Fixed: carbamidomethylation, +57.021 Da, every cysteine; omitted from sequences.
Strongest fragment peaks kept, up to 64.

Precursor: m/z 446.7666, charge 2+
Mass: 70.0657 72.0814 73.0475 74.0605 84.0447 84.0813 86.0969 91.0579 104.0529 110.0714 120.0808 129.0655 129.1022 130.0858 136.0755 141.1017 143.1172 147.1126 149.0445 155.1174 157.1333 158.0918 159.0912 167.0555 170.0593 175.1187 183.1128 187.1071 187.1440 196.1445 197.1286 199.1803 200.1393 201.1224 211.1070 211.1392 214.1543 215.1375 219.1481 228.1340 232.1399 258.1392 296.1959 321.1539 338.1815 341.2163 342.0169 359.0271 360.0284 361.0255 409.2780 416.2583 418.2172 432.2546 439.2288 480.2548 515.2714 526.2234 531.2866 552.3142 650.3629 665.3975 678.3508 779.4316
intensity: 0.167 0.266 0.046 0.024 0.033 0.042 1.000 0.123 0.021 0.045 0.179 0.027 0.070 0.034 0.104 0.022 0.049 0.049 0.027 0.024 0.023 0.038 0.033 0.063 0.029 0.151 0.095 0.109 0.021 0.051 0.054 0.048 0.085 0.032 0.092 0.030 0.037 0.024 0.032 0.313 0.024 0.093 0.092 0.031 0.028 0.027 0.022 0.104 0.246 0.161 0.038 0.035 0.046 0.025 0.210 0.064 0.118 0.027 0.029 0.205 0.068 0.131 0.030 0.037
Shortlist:
1) LNIITYR (high, 99%)
Modifications: none
Chemical formula: C41H69N11O11
Bonds covered: 5 of 6
Order not fixed by the main ion series: L1-N2
Fragment ions:
m/z 74.06: imm T
m/z 86.10: imm L/I
m/z 136.08: imm Y
m/z 158.09: y1-NH3
m/z 175.12: y1
m/z 187.14: int(IT-CO)
m/z 197.13: int(IT-H2O)
m/z 200.14: a2
m/z 211.11: b2-NH3
m/z 215.14: int(IT)
m/z 228.13: b2
m/z 321.15: y2-NH3
m/z 338.18: y2
m/z 341.22: b3
m/z 439.23: y3
m/z 552.31: y4
m/z 665.40: y5

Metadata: Sample conditions: organism: human gut metagenome; material: feces; clinical group: healthy; extract: protein fraction from sequential DNA/RNA/protein extraction, in-gel tryptic digest. Peptides were produced with trypsin as the protease. MS used: Q Exactive HF.